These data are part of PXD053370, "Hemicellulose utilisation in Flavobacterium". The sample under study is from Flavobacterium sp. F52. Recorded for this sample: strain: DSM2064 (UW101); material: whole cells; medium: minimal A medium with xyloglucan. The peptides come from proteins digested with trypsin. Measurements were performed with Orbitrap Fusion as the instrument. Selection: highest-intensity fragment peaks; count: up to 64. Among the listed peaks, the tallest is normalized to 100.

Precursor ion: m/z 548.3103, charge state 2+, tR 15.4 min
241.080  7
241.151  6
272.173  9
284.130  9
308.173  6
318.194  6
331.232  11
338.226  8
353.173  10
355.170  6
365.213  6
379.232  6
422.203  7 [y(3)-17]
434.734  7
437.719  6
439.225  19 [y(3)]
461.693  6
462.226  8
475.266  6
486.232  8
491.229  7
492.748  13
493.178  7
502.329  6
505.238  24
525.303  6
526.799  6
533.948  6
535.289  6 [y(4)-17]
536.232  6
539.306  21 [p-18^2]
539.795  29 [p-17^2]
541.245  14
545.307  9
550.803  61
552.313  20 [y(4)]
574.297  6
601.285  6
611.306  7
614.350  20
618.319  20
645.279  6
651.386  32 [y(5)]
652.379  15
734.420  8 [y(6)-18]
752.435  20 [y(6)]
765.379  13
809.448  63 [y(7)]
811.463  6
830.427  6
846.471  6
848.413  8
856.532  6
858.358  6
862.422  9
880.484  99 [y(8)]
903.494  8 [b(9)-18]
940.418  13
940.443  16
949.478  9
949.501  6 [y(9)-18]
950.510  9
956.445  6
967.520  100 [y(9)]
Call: KSAGTVLTYR
How sure: 0.99
Mods: none
Calculated monoisotopic mass: 1094.6084 Da
Matched intensity: 47%
Precursor neutral mass: 1094.606 Da